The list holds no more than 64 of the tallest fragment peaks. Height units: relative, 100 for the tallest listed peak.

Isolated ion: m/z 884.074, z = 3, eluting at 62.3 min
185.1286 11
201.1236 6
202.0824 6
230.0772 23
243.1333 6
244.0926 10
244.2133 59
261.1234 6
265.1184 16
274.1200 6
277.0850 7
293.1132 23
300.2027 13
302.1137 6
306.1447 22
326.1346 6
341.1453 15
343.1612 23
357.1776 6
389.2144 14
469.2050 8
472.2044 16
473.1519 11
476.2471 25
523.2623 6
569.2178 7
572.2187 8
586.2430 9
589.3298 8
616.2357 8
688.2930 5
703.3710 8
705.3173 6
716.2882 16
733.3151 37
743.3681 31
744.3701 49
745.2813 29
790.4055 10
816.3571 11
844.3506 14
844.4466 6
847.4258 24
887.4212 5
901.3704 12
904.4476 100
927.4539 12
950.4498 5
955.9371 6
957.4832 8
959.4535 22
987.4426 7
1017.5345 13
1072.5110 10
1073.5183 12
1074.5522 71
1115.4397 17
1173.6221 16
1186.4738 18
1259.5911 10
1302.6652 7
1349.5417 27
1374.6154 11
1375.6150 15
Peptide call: NDLENFPGADQM(+15.99)EVGIGGSNLSGGQK (99%)
Mods: oxidation on M12
Chemical formula: C109H172N32O43S
Backbone bonds with an ion: 16 of 25
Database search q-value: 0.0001
Species: Entamoeba histolytica
Residues the ladder does not order: N1-D2, P7-M12, G23-K26
Peak assignments: 201.1236 = internal-LS, 202.0824 = a2, 230.0772 = b2, 243.1333 = internal-LE, 244.0926 = internal-EN, 277.0850 = internal-M(+15.99)E, 326.1346 = b3-NH3, 341.1453 = internal-PGAD, 343.1612 = b3, 357.1776 = internal-LEN, 389.2144 = y4, 469.2050 = internal-PGADQ, 472.2044 = b4, 476.2471 = y5, 569.2178 = b5-NH3, 586.2430 = b5, 589.3298 = y6, 616.2357 = internal-PGADQM(+15.99), 703.3710 = y7, 705.3173 = a6, 716.2882 = b6-NH3, 733.3151 = b6, 790.4055 = y8, 847.4258 = y9, 887.4212 = y10-NH3, 904.4476 = y10, 927.4539 = y20-CH4SO++, 950.4498 = y20-H2O++, 959.4535 = y20++, 1017.5345 = y11, 1074.5522 = y12, 1173.6221 = y13, 1302.6652 = y14

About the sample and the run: Organism of origin: Entamoeba histolytica HM-1:IMSS. The study asks which proteins bind the Rho small GTPase EhRacM, a negative regulator of macropinocytosis in Entamoeba histolytica. HA-tagged EhRacM and an empty HA vector (mock) were expressed in trophozoites, crosslinked, and immunoprecipitated with anti-HA. Three independent co-IP pairs were analysed by shotgun proteomics. Experimental condition: strain: HM-1:IMSS; material: trophozoites; genotype: empty vector (pEhEx-HA mock); treatment: DSP crosslinking; medium: BIS medium; extract: anti-HA co-immunoprecipitation eluate. Digestion enzyme: trypsin. The data come from Orbitrap Fusion Lumos.